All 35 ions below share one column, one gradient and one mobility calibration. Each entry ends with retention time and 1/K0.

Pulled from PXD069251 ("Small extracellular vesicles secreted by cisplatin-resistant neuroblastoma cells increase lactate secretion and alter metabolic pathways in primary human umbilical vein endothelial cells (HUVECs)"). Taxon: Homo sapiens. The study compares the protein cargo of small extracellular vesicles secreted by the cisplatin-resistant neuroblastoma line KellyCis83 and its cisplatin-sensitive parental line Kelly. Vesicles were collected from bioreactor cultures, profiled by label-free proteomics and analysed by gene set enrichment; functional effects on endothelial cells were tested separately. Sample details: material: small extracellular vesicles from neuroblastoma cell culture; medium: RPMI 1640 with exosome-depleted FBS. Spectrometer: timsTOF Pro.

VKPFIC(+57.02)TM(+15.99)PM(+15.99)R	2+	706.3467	18.0	0.976
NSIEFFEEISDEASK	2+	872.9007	45.1	1.058
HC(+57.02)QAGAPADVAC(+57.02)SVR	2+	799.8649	14.1	1.009
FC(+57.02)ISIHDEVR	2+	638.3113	26.2	0.958
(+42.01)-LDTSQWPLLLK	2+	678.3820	53.8	0.962
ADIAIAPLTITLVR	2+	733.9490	50.8	1.006
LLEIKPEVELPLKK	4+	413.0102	34.2	0.762
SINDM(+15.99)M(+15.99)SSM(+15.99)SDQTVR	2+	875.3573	11.4	1.048
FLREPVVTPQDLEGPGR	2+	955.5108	32.4	1.148
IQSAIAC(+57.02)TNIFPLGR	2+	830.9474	42.2	1.080
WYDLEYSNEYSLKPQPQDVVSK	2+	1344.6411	37.0	1.358
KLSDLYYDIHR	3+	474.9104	25.5	0.785
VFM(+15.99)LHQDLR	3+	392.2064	21.1	0.741
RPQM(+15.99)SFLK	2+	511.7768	11.3	0.864
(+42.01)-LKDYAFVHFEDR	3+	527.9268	33.4	0.835
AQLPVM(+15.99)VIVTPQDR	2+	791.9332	35.5	1.032
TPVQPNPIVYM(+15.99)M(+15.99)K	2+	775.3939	24.1	1.029
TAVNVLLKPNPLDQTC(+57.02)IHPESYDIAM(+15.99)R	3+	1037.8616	38.3	1.092
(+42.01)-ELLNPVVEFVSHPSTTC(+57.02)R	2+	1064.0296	50.9	1.264
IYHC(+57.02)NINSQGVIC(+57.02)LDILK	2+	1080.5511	40.3	1.237
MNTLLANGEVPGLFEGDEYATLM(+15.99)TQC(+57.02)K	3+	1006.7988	49.8	1.186
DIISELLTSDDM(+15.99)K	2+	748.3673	50.0	1.014
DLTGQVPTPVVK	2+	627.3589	29.7	0.915
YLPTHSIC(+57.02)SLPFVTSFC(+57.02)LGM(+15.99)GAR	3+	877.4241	48.6	1.102
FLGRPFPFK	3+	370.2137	31.4	0.749
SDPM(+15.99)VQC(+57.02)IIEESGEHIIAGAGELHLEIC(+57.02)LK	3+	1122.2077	54.7	1.291
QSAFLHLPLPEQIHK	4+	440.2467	34.8	0.774
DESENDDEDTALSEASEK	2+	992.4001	22.8	1.107
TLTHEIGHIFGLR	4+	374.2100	34.4	0.773
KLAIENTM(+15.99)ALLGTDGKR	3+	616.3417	25.2	0.907
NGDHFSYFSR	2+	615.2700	19.7	0.923
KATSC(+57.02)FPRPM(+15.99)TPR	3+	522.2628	12.3	0.875
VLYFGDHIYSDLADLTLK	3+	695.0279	51.1	0.939
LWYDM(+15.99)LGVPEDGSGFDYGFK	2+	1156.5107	51.0	1.289
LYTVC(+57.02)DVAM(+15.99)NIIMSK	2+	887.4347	46.5	1.099